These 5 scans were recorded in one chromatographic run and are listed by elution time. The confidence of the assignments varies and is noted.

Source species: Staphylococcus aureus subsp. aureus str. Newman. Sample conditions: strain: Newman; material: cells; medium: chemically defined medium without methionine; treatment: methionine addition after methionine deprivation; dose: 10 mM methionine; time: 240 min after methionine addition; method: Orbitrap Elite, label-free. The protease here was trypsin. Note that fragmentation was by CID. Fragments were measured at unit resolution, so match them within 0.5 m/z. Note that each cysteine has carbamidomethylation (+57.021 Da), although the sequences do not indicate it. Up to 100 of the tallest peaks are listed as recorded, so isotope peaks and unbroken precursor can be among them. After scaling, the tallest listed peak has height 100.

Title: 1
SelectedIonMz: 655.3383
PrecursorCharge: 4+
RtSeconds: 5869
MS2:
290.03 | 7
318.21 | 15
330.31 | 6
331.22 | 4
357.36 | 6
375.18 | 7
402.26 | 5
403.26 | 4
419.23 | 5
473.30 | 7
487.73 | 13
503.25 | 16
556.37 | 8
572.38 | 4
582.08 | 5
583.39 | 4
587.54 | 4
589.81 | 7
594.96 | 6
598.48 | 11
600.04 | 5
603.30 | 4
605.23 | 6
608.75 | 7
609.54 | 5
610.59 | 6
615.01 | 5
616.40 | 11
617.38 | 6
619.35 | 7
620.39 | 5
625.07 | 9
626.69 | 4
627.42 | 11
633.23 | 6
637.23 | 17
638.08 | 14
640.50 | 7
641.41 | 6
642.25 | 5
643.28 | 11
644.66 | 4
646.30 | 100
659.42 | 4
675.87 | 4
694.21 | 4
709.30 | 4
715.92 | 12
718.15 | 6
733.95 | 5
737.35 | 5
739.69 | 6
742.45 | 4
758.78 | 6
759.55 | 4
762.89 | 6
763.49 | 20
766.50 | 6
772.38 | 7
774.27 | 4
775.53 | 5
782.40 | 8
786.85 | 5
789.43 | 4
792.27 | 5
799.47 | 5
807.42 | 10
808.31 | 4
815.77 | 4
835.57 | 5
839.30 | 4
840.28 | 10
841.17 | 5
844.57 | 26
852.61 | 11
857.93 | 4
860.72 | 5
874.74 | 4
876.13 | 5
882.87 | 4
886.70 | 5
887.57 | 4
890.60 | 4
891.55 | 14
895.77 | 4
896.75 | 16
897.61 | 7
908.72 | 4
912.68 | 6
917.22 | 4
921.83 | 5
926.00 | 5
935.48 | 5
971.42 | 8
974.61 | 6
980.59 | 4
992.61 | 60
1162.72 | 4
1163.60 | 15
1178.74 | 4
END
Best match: GFVVEVDGEKQ[Deamidated]QLNAGTSVWAAGVR
Reliability: 40%
Could also be: GFVVEVDGEKQQLN[Deamidated]AGTSVWAAGVR, probability 20%; GFVVEVDGEKQQ[Deamidated]LNAGTSVWAAGVR, probability 10%; GFVVEVDGEKQQLNAGTSVWAAGVR via the M+1 peak, probability 5%; anything else, probability 25%
What each peak is for the first candidate:
402.26	y4
473.30	y5 +A
625.07	y18^3
971.42	b19-H2O^2

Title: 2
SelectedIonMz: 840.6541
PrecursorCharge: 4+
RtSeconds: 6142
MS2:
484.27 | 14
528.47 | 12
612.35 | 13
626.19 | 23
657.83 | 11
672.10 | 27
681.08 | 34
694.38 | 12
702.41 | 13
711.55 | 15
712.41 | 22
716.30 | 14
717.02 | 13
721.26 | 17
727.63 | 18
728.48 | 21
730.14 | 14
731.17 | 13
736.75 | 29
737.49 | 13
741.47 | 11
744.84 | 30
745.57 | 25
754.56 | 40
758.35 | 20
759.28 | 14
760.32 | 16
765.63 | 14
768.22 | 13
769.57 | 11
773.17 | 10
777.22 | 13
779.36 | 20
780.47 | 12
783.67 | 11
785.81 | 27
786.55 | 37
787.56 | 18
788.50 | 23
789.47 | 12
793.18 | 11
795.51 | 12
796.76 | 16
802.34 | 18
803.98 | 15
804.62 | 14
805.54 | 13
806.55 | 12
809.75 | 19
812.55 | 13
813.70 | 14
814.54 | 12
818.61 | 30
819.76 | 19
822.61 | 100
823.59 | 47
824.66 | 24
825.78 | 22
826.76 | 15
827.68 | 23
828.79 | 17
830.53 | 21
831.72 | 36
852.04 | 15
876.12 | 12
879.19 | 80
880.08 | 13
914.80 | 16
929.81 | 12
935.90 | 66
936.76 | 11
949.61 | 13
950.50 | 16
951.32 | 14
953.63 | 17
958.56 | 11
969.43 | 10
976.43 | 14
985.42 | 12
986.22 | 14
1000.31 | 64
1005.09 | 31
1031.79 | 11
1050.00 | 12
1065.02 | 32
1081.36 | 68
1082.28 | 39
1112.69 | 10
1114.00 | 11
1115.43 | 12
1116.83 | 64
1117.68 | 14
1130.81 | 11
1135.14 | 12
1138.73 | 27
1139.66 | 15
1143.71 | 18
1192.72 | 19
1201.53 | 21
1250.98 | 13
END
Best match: KGESADSLGLDGTEEISVN[Deamidated]IDENVQPHDYVK
Reliability: 50%
Could also be: KGESADSLGLDGTEEISVNIDEN[Deamidated]VQPHDYVK, probability 15%; KGESADSLGLDGTEEISVNIDENVQPHDYVK via the M+1 peak, probability 10%; anything else, probability 25%
What each peak is for the first candidate:
758.35	y6
985.42	y8 +VQ
786.55	y13^2
879.19	y15^2 +SV
935.90	y16^2 +I
1065.02	y18^2 +EE
1201.53	y21^2 +DGT
788.50	b8
958.56	b10 +GL
681.08	b14^2
745.57	b15^2 +E
1000.31	y17^2 or b20-H2O^2
789.47	b8 isotope

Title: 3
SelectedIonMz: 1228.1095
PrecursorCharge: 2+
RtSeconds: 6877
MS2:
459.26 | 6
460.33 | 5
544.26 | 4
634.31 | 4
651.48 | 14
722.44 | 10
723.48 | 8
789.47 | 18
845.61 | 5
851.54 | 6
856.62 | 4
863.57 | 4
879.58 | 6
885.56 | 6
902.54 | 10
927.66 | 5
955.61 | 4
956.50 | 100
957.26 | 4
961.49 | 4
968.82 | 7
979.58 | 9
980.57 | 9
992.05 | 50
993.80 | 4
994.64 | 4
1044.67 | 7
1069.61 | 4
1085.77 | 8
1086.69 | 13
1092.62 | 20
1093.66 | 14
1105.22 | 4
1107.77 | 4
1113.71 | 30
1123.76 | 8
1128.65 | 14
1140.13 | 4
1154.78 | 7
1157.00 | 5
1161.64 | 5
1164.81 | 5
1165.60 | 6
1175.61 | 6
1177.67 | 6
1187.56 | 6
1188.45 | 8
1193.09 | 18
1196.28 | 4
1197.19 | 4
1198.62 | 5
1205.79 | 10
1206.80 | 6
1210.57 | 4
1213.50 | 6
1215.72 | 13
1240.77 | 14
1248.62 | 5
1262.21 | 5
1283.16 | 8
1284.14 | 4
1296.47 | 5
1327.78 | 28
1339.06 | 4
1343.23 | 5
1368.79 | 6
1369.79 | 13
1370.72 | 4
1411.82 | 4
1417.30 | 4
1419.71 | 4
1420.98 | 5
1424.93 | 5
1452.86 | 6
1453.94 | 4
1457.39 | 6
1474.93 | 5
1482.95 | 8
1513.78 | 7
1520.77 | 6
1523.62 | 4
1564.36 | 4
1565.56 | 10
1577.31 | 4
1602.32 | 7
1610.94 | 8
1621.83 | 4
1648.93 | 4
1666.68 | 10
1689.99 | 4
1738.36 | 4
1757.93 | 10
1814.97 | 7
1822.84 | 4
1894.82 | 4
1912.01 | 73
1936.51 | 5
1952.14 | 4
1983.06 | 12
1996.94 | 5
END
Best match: VNCVAPGPFWSPLQISGGQ[Deamidated]PQSK
Reliability: 80%
Could also be: VNCVAPGPFWSPLQISGGQPQ[Deamidated]SK, probability 5%; anything else, probability 15%
The doubt is over which residue is modified.
What each peak is for the first candidate:
459.26	y4
789.47	y8
902.54	y9 +I
1240.77	y12 +PLQ
1327.78	y13 +S
1513.78	y14 +W
1757.93	y16 +PF
879.58	y16^2
1814.97	y17 +G
1912.01	y18 +P
956.50	y18^2
1983.06	y19 +A
992.05	y19^2
544.26	b5
1128.65	b10
1215.72	b11 +S
1996.94	b19
885.56	y9-NH3
1198.62	b11-NH3
1648.93	b15-H2O

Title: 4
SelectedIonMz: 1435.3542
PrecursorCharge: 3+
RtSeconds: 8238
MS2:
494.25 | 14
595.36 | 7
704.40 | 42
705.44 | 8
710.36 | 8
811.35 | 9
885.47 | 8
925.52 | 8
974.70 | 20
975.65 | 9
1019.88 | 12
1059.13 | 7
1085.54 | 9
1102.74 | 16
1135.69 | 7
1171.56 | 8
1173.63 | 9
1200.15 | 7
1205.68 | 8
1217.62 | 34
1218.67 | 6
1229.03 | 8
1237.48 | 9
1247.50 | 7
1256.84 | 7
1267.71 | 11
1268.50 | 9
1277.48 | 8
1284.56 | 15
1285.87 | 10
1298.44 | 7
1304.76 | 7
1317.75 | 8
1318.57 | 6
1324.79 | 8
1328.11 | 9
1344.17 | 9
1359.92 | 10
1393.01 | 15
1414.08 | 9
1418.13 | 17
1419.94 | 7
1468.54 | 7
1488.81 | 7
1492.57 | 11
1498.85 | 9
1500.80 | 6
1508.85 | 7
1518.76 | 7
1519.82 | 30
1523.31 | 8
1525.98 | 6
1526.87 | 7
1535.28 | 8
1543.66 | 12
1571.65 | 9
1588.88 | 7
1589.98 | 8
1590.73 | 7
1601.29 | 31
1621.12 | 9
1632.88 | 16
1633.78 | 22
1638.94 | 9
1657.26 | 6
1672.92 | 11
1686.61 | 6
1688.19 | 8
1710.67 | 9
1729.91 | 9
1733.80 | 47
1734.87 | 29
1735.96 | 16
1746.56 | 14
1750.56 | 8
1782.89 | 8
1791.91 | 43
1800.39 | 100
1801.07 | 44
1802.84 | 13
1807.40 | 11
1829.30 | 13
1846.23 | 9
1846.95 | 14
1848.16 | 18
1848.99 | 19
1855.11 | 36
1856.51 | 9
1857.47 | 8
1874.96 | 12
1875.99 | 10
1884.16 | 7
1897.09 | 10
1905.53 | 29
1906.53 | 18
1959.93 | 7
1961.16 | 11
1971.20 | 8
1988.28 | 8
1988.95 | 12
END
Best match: GKEIYIPLNNDAMEN[Deamidated]GDLGAINLLTNSDVDQYTDTPSYK via the M+1 peak
Reliability: 55%
Could also be: GKEIYIPLN[Deamidated]NDAMENGDLGAINLLTNSDVDQYTDTPSYK via the M+1 peak, probability 15%; GKEIYIPLNN[Deamidated]DAMENGDLGAINLLTNSDVDQYTDTPSYK via the M+1 peak, probability 15%; anything else, probability 15%
What each peak is for the first candidate:
494.25	y4
595.36	y5 +T
710.36	y6 +D
811.35	y7 +T
974.70	y8 +Y
1102.74	y9 +Q
1217.62	y10 +D
1518.76	y13 +SDV
1632.88	y14 +N
1733.80	y15 +T
1846.95	y16 +L
1959.93	y17 +L
1800.39	y33^2
704.40	b6
1588.88	b14
1988.95	b18
1059.13	b20^2 +GA
1285.87	b24^2
1601.29	b30^2
1855.11	b34^2
1905.53	b35^2 +T
1500.80	y13-H2O
1205.68	y22-H2O^2
705.44	b6 isotope
975.65	y8 isotope
1218.67	y10 isotope
1589.98	b14 isotope
1734.87	y15 isotope

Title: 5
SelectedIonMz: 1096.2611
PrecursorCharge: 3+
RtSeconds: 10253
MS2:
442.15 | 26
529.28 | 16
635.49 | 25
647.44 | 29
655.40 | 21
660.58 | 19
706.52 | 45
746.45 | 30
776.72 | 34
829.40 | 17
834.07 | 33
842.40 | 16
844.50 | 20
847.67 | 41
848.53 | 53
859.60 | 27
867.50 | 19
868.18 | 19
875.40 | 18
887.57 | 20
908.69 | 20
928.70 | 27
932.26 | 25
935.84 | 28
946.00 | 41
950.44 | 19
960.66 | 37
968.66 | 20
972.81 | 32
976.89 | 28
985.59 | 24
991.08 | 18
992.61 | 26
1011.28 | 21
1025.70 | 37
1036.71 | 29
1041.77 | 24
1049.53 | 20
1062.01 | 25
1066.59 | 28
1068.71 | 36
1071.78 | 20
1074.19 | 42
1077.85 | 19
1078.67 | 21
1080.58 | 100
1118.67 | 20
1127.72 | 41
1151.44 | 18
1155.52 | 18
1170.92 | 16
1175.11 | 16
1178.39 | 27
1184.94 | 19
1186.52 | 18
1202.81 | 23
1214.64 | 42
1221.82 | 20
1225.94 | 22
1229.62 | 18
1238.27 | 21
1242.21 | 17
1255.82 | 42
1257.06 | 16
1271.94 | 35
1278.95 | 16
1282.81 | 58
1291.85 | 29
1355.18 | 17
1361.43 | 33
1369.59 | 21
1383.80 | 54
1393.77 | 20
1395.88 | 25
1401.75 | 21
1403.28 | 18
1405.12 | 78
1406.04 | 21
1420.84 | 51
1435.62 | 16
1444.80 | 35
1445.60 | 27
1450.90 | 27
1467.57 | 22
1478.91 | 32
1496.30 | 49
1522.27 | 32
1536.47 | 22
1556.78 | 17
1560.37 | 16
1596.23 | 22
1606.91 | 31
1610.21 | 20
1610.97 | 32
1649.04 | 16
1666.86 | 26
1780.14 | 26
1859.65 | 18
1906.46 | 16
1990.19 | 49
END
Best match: GNQFPEGVNALSPQ[Deamidated]IIIGAQYIQAAGVAFALK
Reliability: 80%
Could also be: anything else, probability 20%
What each peak is:
776.72	y8
847.67	y9 +A
1450.90	y14
867.50	y17^2 +IIG
1080.58	y21^2
1420.84	y28^2
829.40	b8
1127.72	b11 +NAL
1214.64	b12 +S
1666.86	b16
834.07	b16^2
1780.14	b17 +I
1291.85	b25^2
1405.12	b28^2 +GVA
1478.91	b29^2 +F
655.40	b6-H2O
1282.81	b25-H2O^2
1071.78	y11-NH3 or y21-H2O^2